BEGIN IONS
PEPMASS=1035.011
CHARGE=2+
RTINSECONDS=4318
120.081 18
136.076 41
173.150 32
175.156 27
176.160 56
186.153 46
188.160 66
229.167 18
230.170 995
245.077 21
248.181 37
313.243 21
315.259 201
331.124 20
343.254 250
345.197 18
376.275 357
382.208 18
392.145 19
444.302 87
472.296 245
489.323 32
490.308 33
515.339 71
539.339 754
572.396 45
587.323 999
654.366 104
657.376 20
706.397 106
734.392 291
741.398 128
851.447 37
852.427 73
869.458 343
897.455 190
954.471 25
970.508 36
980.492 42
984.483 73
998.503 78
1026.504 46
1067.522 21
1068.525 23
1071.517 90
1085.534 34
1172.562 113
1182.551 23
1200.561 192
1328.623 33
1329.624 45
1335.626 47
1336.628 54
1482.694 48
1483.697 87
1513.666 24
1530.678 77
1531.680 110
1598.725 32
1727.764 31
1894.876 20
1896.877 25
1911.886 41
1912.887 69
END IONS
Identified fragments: y1 376.275, y2 539.339, y3 654.366, y4 741.398, y5 869.458, y6 984.483, y7 1071.517, y8 1172.562, y9 1335.626, y10 1482.694, b1 343.254, b2 472.296, b3 587.323, b4 734.392, b5 897.455, b6 998.503, b7 1085.534, b8 1200.561, b9 1328.623, b11 1530.678, y5-H2O 851.447, y5-NH3 852.427, b6-H2O 980.492, b7-H2O 1067.522, b8-H2O 1182.551, a1 315.259, a2 444.302, a4 706.397, a6 970.508, prec-NH3²⁺ 1026.504, int ED 245.077, int SDQ 331.124, int EDF 392.145, imm(F) 120.081, imm(Y) 136.076, whole tag 230.170, b7-H2O 13C 1068.525, b9 13C 1329.624, y9 13C 1336.628, b11 13C 1531.680
Interpretation: [+229.1629]-LEDFYTSDQSDYK[+229.1629]
ID confidence: secure
Modified residues: a TMT 6/10/11-plex tag on the N-terminus and a TMT 6/10/11-plex tag on K13
Calculated monoisotopic mass: 2068.0043 Da
Bonds covered: 12 of 12
Neutral mass: 2068.007 Da
Residues the ladder does not order: none

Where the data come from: Derived from Drosophila melanogaster. Recorded for this sample: run type: fraction series; strain: w1118; material: thorax (skeletal muscle), male; mixed conditions: age 1 week and 8 weeks; fraction: 12. The peptides come from proteins digested with trypsin. The fragmentation method was HCD, and the measurements were made on Orbitrap Fusion.